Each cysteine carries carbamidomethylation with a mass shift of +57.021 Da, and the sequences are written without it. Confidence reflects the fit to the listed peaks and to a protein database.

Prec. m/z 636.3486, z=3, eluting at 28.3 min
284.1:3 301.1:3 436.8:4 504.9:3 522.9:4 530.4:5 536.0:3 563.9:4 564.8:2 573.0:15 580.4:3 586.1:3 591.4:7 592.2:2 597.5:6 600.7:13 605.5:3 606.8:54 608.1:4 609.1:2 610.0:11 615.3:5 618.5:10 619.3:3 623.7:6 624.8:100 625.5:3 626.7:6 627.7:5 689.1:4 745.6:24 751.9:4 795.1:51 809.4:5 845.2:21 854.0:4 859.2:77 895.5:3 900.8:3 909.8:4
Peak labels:
- 301.1: y(3)-H2O+
- 504.9: b(10)++
- 573.0: b(17)+++
- 600.7: b(18)-H2O+++
- 606.8: b(18)+++
- 745.6: b(15)++
- 795.1: b(16)++
- 845.2: y(17)-H2O++
- 854.0: y(17)++
- 859.2: b(17)++
Best hit: VTADSGIHARPATVLVQTA - 75%
Measured neutral mass: 1906.024 Da

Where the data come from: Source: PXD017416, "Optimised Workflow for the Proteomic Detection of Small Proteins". Biological source: Bacillus subtilis subsp. subtilis str. 168. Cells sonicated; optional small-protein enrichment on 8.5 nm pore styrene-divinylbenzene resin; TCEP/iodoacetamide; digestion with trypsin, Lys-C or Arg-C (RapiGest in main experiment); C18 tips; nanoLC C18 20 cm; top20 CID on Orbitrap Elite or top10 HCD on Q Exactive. Experimental condition: strain: 168 trp+; material: cells (intracellular proteins); extract: Lys-C digest; method: LTQ Orbitrap Elite, CID. Protease: trypsin. MS/MS fragmentation: CID. Fragment tolerance: 0.5 m/z.